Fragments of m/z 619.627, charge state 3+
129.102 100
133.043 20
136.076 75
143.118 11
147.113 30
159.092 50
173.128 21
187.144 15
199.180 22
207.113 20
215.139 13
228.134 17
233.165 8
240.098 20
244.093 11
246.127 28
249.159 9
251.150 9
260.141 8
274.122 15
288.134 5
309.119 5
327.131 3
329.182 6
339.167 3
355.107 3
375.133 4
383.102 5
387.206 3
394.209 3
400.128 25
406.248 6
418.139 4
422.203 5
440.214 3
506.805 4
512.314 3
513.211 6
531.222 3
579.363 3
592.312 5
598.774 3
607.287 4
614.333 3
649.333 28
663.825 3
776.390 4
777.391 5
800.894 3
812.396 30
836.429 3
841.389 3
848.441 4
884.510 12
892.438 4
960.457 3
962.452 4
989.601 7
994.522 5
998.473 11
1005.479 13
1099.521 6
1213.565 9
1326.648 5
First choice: EQC(cam)IINTWYGGEMKK - 99%
Molecular formula: C81H125N21O25S2
Monoisotopic mass: 1855.8597 Da
Share of listed intensity explained: 70%
Assigned peaks: y1 = 147.113, y3 = 406.248, y5 = 592.312, y6 = 649.333, y7 = 812.396, y8 = 998.473, y9 = 1099.521, y10 = 1213.565, y10^2 = 607.287, y11 = 1326.648, y11^2 = 663.825, b3 = 418.139, b4 = 531.222, y1-H2O = 129.102, y10-NH3^2 = 598.774, b2-H2O = 240.098, b3-H2O = 400.128, b4-H2O = 513.211, b7-H2O = 841.389, int(IN) = 228.134, int(GGE) = 244.093, int(C(cam)I-CO) = 246.127, int(MK) = 260.141, int(C(cam)I) = 274.122, int(TW) = 288.134, int(INT) = 329.182, int(GGEM) = 375.133, int(C(cam)II) = 387.206, imm(C(cam)) = 133.043, imm(Y) = 136.076, imm(W) = 159.092

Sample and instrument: Digest: trypsin. Note that the instrument was Q Exactive HF.